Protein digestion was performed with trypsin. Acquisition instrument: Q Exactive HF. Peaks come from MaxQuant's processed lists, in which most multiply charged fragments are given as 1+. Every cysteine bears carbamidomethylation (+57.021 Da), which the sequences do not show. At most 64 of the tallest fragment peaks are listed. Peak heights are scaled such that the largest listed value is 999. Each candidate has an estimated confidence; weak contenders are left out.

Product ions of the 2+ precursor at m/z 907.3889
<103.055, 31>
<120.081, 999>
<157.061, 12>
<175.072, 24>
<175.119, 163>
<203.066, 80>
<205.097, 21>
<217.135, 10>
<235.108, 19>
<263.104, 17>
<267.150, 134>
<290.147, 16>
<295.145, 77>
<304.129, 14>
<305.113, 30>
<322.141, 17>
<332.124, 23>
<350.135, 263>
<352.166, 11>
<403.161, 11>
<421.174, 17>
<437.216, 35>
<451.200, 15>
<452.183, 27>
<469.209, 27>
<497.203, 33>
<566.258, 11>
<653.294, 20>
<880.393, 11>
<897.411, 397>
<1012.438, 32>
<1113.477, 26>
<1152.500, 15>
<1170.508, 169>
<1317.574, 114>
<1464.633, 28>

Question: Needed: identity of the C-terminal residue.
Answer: Residue: arginine (R).

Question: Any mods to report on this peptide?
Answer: No, there is none to report.

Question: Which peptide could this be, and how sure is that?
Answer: SDFFFGTDPFSEFDR, 0.99

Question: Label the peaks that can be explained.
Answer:
  120.081 F immonium
  175.072 a2+
  175.119 y1+
  203.066 b2+
  205.097 internal FG
  235.108 internal FS
  263.104 internal DF
  267.150 internal FF-CO
  290.147 y2+
  295.145 internal FF
  322.141 a3+
  332.124 b3-H2O+
  350.135 b3+
  352.166 internal FFG
  421.174 internal FGTD
  437.216 y3+
  469.209 a4+
  497.203 b4+
  566.258 y4+
  653.294 y5+
  880.393 y7-NH3+
  897.411 y7+
  1012.438 y8+
  1113.477 y9+
  1152.500 y10-H2O+
  1170.508 y10+
  1317.574 y11+
  1464.633 y12+